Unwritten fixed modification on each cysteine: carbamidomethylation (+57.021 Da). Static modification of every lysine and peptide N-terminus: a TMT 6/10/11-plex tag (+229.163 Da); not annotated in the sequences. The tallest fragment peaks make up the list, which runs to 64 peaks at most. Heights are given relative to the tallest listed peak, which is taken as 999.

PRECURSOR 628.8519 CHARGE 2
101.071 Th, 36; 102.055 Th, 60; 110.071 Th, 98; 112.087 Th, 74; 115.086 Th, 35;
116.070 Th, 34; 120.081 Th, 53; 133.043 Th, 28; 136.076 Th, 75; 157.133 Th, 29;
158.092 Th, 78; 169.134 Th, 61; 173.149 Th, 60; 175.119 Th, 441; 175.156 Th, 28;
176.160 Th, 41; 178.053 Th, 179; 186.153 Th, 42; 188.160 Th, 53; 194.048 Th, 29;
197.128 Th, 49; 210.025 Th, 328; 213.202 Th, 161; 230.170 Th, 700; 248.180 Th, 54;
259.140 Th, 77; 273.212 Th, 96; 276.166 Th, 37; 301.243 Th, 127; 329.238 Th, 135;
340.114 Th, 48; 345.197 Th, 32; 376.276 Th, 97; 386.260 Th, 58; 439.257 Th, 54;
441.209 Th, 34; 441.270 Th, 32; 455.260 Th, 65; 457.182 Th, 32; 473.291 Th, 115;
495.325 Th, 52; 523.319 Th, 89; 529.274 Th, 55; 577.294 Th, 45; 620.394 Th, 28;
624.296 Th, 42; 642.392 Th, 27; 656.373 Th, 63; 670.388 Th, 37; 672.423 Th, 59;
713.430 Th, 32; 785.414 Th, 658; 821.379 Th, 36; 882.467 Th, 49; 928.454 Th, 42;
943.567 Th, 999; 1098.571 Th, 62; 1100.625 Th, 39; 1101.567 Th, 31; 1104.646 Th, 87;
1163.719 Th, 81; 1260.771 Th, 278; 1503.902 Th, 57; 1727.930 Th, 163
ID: VGHFDPVTR (confident)
Formula: C54[13C]4H90N15[15N]O15; Matched intensity: 42%; Backbone bonds with an ion: 8 of 8; Source protein: E3 ubiquitin-protein ligase CHIP (STUB1, Q9UNE7); Protein positions: 264-272; Order taken from the database: none
Fragment annotation: 110.071 immonium H | 112.087 immonium R-NH3 | 120.081 immonium F | 158.092 y(1)-NH3 | 175.119 y(1) | 230.170 whole tag | 259.140 y(2)-NH3 | 276.166 y(2) | 301.243 a(1) | 329.238 b(1) | 386.260 b(2) | 455.260 y(4)-NH3 | 457.182 internal GHFD | 495.325 a(3) | 523.319 b(3) | 642.392 a(4) | 670.388 b(4) | 785.414 b(5) | 882.467 b(6) | 928.454 y(8)

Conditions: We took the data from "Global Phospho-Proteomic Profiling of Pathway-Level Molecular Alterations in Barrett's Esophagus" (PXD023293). Sample from Homo sapiens. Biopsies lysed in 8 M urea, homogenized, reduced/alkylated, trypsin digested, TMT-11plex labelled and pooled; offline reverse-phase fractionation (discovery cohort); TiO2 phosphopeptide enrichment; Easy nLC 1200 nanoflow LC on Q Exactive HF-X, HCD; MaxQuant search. The sample: material: esophageal biopsy; multiplexed: Barrett's esophagus, paired adjacent normal and non-Barrett's control biopsies. Enzymatic digestion was performed using trypsin. Run on Q Exactive HF-X. Multiply charged fragments may be listed at their singly charged m/z, since the data were charge-deconvoluted.